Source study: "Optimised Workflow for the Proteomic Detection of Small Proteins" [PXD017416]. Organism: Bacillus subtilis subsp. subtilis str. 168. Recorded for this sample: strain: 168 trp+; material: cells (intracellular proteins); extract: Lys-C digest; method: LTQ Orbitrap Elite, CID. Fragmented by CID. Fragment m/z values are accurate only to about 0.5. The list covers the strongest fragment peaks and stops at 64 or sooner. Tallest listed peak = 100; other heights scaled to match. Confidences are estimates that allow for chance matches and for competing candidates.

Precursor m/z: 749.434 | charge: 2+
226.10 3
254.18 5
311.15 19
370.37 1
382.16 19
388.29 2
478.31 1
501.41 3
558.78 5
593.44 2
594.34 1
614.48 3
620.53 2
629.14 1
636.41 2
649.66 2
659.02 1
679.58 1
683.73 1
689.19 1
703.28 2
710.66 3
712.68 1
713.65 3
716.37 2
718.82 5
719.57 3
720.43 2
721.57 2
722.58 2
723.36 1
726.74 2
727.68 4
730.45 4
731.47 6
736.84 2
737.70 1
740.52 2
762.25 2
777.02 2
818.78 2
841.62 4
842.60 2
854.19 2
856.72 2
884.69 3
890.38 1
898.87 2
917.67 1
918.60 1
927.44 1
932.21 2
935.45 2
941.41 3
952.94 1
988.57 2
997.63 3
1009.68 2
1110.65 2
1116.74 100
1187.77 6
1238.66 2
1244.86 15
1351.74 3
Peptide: (+26)-NLGAPYELLLQIK, high, 90%
Monoisotopic mass: 1496.8603 Da; Intensity explained: 65%; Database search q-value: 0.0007; Protein match: Pyridoxal 5'-phosphate synthase subunit PdxS (pdxS, P37527); Location: 188-200; Taxon: Bacillus subtilis; Order not fixed by the main ion series: N1-L2, P5-Y6, L10-I12
Fragment matches: 1116.74 -> y9; 311.15 -> b3; 382.16 -> b4; 1244.86 -> y11; 1187.77 -> y10; 254.18 -> b2; 727.68 -> y6; 226.10 -> a2; 501.41 -> y4; 884.69 -> b8; 710.66 -> y6-NH3; 614.48 -> y5; 997.63 -> b9; 1351.74 -> b12; 856.72 -> y7